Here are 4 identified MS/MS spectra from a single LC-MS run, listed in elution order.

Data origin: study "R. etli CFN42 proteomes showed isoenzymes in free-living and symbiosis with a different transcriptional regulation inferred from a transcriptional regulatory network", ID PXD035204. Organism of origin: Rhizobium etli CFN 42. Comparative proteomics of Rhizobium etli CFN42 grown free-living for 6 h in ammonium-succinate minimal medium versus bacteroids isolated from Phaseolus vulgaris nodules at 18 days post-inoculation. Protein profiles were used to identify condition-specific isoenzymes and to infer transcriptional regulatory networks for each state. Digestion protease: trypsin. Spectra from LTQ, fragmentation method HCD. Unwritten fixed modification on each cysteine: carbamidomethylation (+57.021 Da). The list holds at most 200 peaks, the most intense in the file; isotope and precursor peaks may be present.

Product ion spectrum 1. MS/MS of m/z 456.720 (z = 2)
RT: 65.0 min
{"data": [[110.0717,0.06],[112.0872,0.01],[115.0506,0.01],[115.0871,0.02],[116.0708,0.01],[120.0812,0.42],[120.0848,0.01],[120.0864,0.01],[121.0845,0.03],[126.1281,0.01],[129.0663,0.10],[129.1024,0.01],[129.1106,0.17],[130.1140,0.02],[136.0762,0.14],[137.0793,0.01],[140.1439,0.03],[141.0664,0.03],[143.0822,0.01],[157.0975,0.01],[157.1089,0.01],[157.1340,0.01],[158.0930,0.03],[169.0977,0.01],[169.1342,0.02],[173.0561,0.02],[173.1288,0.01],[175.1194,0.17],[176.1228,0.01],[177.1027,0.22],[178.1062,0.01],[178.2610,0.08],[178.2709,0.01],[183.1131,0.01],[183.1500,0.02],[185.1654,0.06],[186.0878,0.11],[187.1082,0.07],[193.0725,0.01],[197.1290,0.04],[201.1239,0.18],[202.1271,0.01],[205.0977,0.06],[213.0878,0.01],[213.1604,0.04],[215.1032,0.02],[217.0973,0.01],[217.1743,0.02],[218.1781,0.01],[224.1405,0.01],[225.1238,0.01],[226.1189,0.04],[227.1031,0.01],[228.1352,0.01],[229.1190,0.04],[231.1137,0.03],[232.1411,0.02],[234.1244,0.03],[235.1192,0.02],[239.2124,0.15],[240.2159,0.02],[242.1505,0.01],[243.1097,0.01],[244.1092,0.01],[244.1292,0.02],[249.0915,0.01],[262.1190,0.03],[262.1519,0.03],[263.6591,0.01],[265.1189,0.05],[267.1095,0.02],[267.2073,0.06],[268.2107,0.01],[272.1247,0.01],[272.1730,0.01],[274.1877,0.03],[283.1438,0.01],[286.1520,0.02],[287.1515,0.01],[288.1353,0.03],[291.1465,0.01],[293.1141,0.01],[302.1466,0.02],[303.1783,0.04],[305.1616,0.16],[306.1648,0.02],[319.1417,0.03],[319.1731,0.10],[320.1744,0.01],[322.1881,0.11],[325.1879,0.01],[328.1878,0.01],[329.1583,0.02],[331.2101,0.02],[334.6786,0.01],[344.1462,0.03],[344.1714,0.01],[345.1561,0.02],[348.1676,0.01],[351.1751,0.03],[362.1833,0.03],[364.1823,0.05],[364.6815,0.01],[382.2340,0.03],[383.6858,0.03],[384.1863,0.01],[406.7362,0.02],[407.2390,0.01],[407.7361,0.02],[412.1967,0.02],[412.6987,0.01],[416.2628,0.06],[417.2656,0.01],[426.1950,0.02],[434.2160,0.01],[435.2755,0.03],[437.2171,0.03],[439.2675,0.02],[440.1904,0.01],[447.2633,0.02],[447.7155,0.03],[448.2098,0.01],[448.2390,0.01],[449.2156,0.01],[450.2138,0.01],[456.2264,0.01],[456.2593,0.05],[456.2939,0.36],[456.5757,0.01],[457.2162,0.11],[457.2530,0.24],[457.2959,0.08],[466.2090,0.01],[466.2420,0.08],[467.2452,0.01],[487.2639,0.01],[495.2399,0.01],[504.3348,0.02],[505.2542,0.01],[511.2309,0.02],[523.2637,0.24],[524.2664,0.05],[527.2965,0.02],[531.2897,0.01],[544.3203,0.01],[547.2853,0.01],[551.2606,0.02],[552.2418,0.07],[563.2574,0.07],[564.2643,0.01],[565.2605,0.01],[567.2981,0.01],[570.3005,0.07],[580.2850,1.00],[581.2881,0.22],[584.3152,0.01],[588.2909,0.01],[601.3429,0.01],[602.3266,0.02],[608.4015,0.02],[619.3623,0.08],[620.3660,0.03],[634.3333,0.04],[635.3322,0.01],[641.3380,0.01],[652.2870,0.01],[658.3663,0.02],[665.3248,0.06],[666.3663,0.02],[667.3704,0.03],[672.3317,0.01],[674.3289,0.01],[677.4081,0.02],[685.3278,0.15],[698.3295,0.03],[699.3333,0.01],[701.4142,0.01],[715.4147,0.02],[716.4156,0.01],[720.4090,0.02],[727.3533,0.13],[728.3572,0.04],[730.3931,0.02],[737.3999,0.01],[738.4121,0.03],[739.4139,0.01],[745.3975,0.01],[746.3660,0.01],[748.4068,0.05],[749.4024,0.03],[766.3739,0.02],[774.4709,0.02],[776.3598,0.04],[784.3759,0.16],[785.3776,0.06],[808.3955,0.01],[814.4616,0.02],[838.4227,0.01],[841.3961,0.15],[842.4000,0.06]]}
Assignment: AGGFGGFGSR (prob. 99%)
Mods: none; Molecular formula: C40H57N13O12; Theoretical neutral mass: 911.4250 Da; Species: Rhizobium etli
Peak annotations: y6 580.2850, immonium F 120.0812, y5 523.2637, y6 iso1 581.2881, internal-GF-CO 177.1027, y1 175.1194, y8 784.3759, y9 841.3961, y7 727.3533, b3 186.0878, b2 129.0663, y3 319.1731, y4 466.2420, y6-NH3 563.2574, internal-GF 205.0977, y8 iso1 785.3776, y9 iso1 842.4000, y7²⁺ 364.1823, y5 iso1 524.2664, y7 iso1 728.3572, internal-GGF 262.1190, y2 262.1519, y8-H2O²⁺ 383.6858, parent-H2O²⁺ 447.7155, internal-GGFG 319.1417, a3 158.0930, immonium F iso1 121.0845, y3-NH3 302.1466, y9-H2O²⁺ 412.1967, y4-NH3 449.2156, y4 iso1 467.2452, parent-NH3²⁺ 448.2098, y6-NH3 iso1 564.2643, internal-GG 115.0506, y3 iso1 320.1744, internal-GF-CO iso1 178.1062, immonium R-NH3 112.0872, y8-H2O²⁺ iso1 384.1863, y1-H2O 157.1089, y1 iso1 176.1228, y7²⁺ iso1 364.6815, y9-H2O²⁺ iso1 412.6987, y5-H2O 505.2542

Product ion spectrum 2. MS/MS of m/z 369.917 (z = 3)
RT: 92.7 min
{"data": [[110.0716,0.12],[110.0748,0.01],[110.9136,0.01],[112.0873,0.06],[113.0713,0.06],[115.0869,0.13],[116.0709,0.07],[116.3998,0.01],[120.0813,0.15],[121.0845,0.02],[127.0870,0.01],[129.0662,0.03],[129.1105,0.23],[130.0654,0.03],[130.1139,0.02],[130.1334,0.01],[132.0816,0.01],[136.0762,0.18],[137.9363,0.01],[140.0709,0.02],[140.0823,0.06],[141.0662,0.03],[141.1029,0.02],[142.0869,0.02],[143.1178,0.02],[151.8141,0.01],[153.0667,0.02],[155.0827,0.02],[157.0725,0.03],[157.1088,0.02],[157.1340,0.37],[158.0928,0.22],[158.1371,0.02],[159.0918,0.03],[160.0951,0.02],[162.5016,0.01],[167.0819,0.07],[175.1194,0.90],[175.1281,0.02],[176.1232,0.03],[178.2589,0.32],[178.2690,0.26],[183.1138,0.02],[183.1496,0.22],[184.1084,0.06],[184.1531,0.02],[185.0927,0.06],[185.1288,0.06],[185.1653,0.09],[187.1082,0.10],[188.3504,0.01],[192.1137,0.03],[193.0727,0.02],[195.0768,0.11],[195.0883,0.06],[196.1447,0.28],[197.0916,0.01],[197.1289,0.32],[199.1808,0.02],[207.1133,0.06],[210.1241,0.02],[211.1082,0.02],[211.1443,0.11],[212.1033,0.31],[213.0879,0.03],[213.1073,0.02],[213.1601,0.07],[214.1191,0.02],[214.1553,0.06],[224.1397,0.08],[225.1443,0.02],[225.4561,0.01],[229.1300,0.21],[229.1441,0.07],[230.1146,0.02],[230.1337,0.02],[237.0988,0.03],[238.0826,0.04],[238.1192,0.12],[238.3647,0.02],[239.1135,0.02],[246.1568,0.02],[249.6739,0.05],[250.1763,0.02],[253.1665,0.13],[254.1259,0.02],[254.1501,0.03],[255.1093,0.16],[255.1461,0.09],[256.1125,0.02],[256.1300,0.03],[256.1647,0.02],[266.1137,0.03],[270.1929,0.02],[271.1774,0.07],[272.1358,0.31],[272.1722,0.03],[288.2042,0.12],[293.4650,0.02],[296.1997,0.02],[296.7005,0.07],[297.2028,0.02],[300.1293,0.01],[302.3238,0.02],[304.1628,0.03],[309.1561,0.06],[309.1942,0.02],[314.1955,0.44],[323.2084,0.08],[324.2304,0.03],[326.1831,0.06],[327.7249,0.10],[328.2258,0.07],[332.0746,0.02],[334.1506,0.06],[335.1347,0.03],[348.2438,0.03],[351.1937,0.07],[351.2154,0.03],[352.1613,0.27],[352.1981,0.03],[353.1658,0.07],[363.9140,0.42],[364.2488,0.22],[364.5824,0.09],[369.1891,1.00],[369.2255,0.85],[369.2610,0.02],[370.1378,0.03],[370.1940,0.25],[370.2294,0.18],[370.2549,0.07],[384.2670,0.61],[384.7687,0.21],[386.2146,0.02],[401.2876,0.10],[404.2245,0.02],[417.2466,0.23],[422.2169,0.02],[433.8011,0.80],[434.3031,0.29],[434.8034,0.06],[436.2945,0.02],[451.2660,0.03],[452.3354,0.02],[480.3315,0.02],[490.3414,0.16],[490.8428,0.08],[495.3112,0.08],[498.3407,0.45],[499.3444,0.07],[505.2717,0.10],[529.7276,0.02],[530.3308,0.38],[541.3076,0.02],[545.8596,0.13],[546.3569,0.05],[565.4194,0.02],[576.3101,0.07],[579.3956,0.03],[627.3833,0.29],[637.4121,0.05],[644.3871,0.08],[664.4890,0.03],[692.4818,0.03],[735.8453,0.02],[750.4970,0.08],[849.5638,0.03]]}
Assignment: QLVLRPILR (prob. 99%)
Mods: none; Molecular formula: C51H94N16O11; Theoretical neutral mass: 1106.7288 Da; Species: Rhizobium etli
Peak annotations: y1 175.1194, y7²⁺ 433.8011, y6²⁺ 384.2670, y4 498.3407, parent-H2O³⁺ 363.9140, y7²⁺ iso1 434.3031, y1-NH3 158.0928, parent-H2O³⁺ iso1 364.2488, y6²⁺ iso1 384.7687, y8²⁺ 490.3414, y2 288.2042, y5²⁺ 327.7249, y3 401.2876, parent-H2O³⁺ iso2 364.5824, b3-H2O 323.2084, b2-H2O 224.1397, y6-NH3 750.4970, y8²⁺ iso1 490.8428, y4 iso1 499.3444, b5-H2O²⁺ 296.7005, y5²⁺ iso1 328.2258, y2-NH3 271.1774, a2 214.1553, y7²⁺ iso2 434.8034, immonium R-NH3 112.0873, y4²⁺ 249.6739, y5-NH3 637.4121, y1 iso1 176.1232, y7-NH3 849.5638, internal-PIL 324.2304, b4-H2O 436.2945, y4-H2O 480.3315, b5-H2O²⁺ iso1 297.2028, y1-H2O 157.1088, y2-H2O 270.1929, internal-VLR 369.2610, y4²⁺ iso1 250.1763, b2-H2O iso1 225.1443

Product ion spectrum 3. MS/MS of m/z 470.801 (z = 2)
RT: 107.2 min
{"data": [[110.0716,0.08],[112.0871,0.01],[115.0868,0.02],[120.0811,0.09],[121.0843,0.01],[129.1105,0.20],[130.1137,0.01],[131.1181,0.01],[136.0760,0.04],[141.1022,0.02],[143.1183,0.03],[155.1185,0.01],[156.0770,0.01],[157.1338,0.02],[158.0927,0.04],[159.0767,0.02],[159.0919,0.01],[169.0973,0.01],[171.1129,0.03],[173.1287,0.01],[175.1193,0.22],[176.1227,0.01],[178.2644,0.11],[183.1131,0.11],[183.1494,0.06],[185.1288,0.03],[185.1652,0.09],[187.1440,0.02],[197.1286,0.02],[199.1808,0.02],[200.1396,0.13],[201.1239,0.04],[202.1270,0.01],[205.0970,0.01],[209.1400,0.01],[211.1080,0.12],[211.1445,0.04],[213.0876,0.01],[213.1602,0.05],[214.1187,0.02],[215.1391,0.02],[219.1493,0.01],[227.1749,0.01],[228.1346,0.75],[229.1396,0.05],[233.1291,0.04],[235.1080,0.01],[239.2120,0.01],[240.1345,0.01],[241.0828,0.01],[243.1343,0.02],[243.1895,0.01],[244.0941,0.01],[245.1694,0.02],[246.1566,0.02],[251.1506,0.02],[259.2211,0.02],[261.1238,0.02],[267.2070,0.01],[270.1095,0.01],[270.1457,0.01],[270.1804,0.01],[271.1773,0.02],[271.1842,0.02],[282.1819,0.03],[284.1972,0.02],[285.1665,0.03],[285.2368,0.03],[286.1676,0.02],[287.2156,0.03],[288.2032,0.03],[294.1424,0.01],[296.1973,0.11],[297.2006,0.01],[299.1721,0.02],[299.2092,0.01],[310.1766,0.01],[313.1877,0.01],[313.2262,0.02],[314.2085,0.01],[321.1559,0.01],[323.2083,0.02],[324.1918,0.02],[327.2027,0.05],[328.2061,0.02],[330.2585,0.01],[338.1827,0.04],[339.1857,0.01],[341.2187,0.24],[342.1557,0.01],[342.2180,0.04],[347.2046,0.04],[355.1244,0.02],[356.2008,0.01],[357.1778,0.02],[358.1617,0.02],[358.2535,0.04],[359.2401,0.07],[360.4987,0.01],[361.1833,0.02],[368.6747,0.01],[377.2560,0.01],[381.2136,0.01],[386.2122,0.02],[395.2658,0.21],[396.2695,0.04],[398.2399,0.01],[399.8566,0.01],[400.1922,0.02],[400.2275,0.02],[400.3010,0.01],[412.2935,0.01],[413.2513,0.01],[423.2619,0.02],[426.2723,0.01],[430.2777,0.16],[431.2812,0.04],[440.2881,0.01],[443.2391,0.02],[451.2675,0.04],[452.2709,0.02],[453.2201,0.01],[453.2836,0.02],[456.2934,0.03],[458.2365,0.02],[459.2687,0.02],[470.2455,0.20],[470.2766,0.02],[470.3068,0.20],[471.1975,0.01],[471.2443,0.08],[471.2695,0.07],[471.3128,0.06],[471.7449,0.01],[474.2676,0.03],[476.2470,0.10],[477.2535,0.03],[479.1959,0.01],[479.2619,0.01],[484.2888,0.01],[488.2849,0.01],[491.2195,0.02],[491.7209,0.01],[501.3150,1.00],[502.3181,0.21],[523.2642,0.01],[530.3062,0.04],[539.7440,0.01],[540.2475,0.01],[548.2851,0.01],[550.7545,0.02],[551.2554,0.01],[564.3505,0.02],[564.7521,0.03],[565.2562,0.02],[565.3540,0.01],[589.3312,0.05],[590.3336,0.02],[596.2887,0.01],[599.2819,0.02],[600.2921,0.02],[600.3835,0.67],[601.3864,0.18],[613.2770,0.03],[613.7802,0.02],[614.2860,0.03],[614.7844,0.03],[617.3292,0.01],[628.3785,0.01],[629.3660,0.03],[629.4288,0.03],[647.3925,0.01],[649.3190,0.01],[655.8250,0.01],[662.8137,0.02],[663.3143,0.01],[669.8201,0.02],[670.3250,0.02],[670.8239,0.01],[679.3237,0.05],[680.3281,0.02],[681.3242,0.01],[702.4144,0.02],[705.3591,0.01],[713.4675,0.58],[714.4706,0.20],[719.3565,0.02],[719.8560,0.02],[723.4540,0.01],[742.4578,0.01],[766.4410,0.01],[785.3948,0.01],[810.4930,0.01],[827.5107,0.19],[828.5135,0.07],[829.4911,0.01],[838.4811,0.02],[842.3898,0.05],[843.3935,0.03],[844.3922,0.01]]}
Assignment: LNLVAAAIR (prob. 99%)
Mods: none; Molecular formula: C42H77N13O11; Theoretical neutral mass: 939.5866 Da; Species: Rhizobium etli
Peak annotations: y5 501.3150, b2 228.1346, y6 600.3835, y7 713.4675, b3 341.2187, y1 175.1193, y5 iso1 502.3181, y7 iso1 714.4706, y8 827.5107, y6 iso1 601.3864, y4 430.2777, a2 200.1396, b2-NH3 211.1080, internal-LV-CO 185.1652, y8 iso1 828.5135, y3 359.2401, b2 iso1 229.1396, internal-NLV 327.2027, internal-LV 213.1602, y1-NH3 158.0927, y4 iso1 431.2812, y2 288.2032, internal-VA-CO 143.1183, internal-VA 171.1129, internal-AI 185.1288, internal-AI-CO 157.1338, b6-H2O 564.3505, y2-NH3 271.1773, internal-NLV iso1 328.2061, b3-NH3 324.1918, internal-LVA 284.1972, a3 313.2262, b3-H2O 323.2083, internal-AAA 214.1187, b4-NH3 423.2619, internal-VAAA 313.1877, a4 412.2935, y1 iso1 176.1227, y5-NH3 484.2888, internal-NLVA 398.2399, b6-H2O iso1 565.3540, y4-NH3 413.2513, immonium R-NH3 112.0871, b4 440.2881

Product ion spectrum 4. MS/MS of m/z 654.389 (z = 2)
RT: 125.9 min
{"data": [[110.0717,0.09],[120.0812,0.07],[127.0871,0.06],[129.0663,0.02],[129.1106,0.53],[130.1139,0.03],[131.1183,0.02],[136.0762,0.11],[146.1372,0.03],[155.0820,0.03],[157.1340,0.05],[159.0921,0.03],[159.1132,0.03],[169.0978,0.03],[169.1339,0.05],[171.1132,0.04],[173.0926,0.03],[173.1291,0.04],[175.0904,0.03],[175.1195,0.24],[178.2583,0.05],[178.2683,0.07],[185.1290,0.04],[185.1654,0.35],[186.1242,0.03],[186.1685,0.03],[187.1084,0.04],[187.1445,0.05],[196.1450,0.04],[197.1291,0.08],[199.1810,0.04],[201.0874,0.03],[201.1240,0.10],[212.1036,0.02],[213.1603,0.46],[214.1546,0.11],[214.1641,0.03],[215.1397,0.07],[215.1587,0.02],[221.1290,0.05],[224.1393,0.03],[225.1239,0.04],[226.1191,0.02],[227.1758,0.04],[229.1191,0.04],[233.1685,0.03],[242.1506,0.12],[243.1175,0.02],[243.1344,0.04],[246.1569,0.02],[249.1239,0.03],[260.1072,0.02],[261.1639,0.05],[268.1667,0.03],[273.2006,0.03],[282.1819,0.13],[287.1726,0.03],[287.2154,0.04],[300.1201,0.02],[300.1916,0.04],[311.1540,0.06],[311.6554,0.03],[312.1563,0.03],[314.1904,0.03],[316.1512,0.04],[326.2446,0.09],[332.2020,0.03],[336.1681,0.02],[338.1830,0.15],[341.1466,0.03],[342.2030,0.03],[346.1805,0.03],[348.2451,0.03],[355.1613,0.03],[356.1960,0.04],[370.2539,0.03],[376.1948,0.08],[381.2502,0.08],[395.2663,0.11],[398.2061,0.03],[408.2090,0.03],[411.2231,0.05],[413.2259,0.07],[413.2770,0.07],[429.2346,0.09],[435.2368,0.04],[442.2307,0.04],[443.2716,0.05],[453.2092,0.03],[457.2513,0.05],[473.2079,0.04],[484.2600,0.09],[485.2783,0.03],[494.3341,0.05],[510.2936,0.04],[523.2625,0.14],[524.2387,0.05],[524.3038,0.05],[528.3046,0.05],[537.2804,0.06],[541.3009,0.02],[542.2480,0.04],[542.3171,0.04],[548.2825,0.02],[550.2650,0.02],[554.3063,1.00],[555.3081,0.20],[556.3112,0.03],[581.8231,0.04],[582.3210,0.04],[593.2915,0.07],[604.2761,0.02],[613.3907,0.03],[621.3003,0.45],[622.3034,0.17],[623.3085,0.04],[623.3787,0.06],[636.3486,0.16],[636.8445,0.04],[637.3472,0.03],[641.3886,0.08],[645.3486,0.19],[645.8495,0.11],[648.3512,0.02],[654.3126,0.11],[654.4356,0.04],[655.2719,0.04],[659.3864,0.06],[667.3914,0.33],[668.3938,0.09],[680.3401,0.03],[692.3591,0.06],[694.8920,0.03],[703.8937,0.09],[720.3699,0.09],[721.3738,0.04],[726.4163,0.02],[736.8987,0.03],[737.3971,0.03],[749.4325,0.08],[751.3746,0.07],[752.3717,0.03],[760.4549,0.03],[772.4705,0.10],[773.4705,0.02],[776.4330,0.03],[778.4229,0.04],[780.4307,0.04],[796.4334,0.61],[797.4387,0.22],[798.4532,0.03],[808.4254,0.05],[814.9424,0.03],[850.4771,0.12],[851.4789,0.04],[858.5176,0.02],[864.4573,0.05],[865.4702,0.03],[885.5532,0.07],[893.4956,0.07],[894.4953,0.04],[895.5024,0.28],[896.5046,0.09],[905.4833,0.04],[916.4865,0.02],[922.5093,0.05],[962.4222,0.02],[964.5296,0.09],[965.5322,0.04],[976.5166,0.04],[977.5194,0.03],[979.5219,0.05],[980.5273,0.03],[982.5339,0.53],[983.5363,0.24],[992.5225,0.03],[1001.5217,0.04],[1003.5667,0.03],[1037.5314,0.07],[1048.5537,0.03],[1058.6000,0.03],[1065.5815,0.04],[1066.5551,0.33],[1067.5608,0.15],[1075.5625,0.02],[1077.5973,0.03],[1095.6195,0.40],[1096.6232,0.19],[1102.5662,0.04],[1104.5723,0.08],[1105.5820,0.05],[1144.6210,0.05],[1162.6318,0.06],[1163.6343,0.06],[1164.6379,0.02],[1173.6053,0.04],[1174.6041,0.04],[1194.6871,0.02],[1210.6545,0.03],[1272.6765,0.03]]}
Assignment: IVLSVELPPNAR (prob. 99%)
Mods: none; Molecular formula: C59H102N16O17; Theoretical neutral mass: 1306.7609 Da; Species: Rhizobium etli
Peak annotations: y5 554.3063, y7 796.4334, y9 982.5339, b2 213.1603, y10 1095.6195, a2 185.1654, y6 667.3914, y8 895.5024, y1 175.1195, y9 iso1 983.5363, y7 iso1 797.4387, y5 iso1 555.3081, y10 iso1 1096.6232, internal-VLS-H2O 282.1819, b4-H2O 395.2663, internal-LS 201.1240, y8 iso1 896.5046, y6 iso1 668.3938, b3 326.2446, y9-H2O 964.5296, internal-LSVE 429.2346, b6 641.3886, b4 413.2770, internal-EL-CO 215.1397, b6-H2O 623.3787, y5-NH3 537.2804, b5-H2O 494.3341, y4 457.2513, internal-SV 187.1084, internal-VLS 300.1916, internal-VE 229.1191, internal-EL-H2O 225.1239, internal-SVE 316.1512, y9-H2O iso1 965.5322, internal-EL 243.1344, y7-H2O 778.4229, internal-LS-CO 173.1291, a2 iso1 186.1685, internal-SV-H2O 169.0978, internal-VEL 342.2030, a6 613.3907, internal-SV-CO 159.1132, y5 iso2 556.3112, b2 iso1 214.1641, y2 246.1569, internal-PN 212.1036, y11 1194.6871